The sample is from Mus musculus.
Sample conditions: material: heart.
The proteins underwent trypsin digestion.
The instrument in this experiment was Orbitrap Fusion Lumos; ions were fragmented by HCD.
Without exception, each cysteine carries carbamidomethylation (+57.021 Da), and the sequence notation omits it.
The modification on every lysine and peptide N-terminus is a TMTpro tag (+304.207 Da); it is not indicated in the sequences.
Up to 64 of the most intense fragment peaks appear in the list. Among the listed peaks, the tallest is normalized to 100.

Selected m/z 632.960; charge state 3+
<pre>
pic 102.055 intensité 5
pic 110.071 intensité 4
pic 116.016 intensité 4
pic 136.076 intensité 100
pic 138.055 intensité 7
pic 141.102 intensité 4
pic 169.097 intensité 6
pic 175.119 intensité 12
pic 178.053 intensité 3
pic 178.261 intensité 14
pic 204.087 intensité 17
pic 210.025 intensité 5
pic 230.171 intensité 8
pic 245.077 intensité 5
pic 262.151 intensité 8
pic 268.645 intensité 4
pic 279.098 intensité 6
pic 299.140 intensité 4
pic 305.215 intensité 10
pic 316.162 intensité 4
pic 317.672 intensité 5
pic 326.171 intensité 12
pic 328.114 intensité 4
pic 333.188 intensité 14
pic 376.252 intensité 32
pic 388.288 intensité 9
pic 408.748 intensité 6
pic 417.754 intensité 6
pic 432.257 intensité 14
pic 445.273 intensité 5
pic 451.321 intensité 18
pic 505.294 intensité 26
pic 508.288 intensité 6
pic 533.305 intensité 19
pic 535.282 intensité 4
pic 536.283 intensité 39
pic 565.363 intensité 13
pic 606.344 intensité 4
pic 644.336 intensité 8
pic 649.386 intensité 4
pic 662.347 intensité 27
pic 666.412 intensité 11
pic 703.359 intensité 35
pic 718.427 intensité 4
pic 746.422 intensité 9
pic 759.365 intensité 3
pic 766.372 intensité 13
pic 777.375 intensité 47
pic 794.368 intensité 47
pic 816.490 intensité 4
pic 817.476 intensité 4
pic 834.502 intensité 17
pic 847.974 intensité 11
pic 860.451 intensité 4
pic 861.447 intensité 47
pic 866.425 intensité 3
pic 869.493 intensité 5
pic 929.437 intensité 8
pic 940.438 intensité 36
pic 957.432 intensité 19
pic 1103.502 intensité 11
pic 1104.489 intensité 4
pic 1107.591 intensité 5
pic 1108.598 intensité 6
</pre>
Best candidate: AEECYYDETVASR
Match probability: 0.99
Alternative assignments: -
PTMs: only the fixed ones | Theoretical neutral mass: 1895.8532 Da | Intensity explained: 56% | Backbone bonds with an ion: 11 of 12 | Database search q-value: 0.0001 | Species: Mus musculus | Measured neutral mass: 1895.858 Da
Ion assignments:
ion	m/z
y1	175.119
y2	262.151
y3	333.188
y4	432.257
y5	533.305
y6	662.347
y7	777.375
y8	940.438
y9	1103.502
b1	376.252
b2	505.294
b4	794.368
b5	957.432
y3-NH3	316.162
y6-H2O	644.336
y7-H2O	759.365
a3	606.344
a4	766.372
a5	929.437
int DE	245.077
int YD	279.098
immonium E	102.055
immonium Y	136.076
intact tag	305.215